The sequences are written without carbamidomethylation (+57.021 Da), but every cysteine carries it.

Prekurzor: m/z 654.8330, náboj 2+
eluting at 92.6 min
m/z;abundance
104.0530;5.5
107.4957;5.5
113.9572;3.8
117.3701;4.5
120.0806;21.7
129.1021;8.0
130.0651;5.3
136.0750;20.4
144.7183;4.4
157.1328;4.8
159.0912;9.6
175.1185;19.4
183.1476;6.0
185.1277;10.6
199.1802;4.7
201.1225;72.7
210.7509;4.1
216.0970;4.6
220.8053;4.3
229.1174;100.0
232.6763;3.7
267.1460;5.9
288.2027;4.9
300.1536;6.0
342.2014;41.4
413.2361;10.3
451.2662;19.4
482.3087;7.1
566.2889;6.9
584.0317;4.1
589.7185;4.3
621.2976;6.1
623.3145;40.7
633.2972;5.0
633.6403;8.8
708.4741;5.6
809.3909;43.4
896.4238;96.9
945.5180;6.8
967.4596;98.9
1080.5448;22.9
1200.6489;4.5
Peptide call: DLLASWGDYLR (firm, 99%)
Modifications: none; Theoretical neutral mass: 1307.6510 Da; Bonds covered: 9 of 10; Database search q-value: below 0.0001; Protein: VLRF1 domain-containing protein (AXG93_2210s1030, A0A176VWN2); Position in protein: 318-328; Species: Marchantia polymorpha
What each peak is: 175.1185 (y1), 288.2027 (y2), 451.2662 (y3), 566.2889 (y4), 623.3145 (y5), 809.3909 (y6), 896.4238 (y7), 967.4596 (y8), 1080.5448 (y9), 229.1174 (b2), 342.2014 (b3), 413.2361 (b4), 201.1225 (a2), 157.1328 (internal LA-CO), 185.1277 (internal LA), 136.0750 (imm(Y)), 159.0912 (imm(W))

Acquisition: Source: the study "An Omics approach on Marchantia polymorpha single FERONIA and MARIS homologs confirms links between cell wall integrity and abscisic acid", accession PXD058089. The sample analysed here came from Marchantia polymorpha. Conditions of this sample: run type: fraction series; material: thallus with rhizoids; pooled conditions: Tak-1, Tak-2, Mpfer-1, Mpmri-1; extract: strong cation exchange fractionation; fraction: SCX fraction 8. Enzymatic digestion was performed using trypsin. Measured on Q Exactive Plus (HCD).